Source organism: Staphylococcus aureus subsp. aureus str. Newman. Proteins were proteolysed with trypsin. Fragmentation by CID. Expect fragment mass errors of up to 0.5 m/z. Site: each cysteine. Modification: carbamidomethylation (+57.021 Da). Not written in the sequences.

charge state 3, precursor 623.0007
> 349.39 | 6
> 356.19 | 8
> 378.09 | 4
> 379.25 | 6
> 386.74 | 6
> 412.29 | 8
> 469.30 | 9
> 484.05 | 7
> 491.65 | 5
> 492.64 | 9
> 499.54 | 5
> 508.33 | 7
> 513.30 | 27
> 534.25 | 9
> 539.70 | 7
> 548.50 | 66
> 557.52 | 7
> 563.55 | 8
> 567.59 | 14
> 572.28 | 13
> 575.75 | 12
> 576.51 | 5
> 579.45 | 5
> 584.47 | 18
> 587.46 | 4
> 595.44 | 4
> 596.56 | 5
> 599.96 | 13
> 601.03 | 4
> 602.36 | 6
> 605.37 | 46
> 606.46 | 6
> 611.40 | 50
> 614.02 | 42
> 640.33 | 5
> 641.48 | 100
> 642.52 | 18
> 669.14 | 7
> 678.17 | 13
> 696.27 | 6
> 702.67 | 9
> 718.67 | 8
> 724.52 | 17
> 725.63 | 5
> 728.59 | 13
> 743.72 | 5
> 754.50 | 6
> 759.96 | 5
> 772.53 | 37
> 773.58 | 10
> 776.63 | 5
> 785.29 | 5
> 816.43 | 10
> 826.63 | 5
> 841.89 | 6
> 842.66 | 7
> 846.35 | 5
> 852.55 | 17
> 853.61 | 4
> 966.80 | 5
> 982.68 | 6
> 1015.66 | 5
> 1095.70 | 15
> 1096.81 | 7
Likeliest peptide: K(+8.01)VIDFLQNEMGATNIR(+10.01)
Match probability: 0.99
Elemental formula: C68[13C]12H133N17[15N]6O25S
Calculated mass: 1865.9788 Da
Error: +0.8 ppm
Share of listed intensity explained: 64%
Species: Staphylococcus aureus
Observed mass: 1865.980 Da
Fragment ions: 412.29 = y3, 513.30 = y4, 584.47 = y5, 641.48 = y6, 772.53 = y7, 386.74 = y7²⁺, 1015.66 = y9, 508.33 = y9²⁺, 572.28 = y10²⁺, 702.67 = y12²⁺, 759.96 = y13²⁺, 816.43 = y14²⁺, 349.39 = b3, 611.40 = b5, 724.52 = b6, 852.55 = b7, 484.05 = b8²⁺, 1095.70 = b9, 548.50 = b9²⁺, 614.02 = b10²⁺, 678.17 = b12²⁺, 728.59 = b13²⁺, 754.50 = y7-H2O, 725.63 = b6 isotope, 773.58 = y7 isotope, 853.61 = b7 isotope, 1096.81 = b9 isotope